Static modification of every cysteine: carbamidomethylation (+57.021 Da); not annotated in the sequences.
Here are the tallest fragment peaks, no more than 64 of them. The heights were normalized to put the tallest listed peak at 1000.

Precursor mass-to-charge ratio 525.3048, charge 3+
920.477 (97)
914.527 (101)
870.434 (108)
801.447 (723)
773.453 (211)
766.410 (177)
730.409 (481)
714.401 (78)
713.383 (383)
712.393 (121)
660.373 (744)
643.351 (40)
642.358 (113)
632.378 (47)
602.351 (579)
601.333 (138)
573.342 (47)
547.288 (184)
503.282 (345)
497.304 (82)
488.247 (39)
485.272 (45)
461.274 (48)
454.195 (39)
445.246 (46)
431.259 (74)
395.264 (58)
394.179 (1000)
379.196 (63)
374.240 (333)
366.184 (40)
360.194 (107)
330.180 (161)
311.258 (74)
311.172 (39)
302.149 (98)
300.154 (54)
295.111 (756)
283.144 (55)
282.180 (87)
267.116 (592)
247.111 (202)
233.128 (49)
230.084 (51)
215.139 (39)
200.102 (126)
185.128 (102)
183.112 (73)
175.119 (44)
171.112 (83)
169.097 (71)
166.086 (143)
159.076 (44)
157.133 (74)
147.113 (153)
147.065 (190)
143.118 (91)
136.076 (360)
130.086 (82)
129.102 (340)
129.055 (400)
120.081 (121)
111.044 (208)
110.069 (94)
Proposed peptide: SKYPALLAQVEGGIK [0.99]
Chemical formula: C72H120N18O21
Bond coverage: 9 of 14
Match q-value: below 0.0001
Source protein: Translin (SMACR_06546, A0A8S8ZUJ5)
Precursor neutral mass: 1572.893 Da
What each peak is:
y1+ +K	147.113
y4+ +GGI	374.240
y5+ +E	503.282
y6+ +V	602.351
y7+ +Q	730.409
y8+ +A	801.447
y9+ +L	914.527
b3+ +SKY	379.196
b5+ +PA	547.288
b6+ +L	660.373
b7+ +L	773.453
b14++	714.401
y1-H2O+	129.102
y1-NH3+	130.086
y5-H2O+	485.272
y7-H2O+	712.393
y7-NH3+	713.383
b6-H2O+	642.358
b6-NH3+	643.351
a6+	632.378
internal-GI-CO	143.118
internal-AL-CO	157.133
internal-PA	169.097
internal-GI	171.112
internal-AL	185.128
internal-AQ	200.102
internal-PAL	282.180
internal-PALL	395.264
internal-YPAL	445.246
imm(Y)	136.076

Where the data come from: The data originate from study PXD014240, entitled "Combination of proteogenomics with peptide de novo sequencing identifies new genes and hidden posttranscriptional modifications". In terms of species, the sample is from Sordaria macrospora. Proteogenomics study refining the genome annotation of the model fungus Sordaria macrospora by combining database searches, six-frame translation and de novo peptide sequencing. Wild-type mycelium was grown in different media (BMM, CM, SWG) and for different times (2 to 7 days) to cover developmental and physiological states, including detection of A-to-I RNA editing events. Proteolysis: trypsin.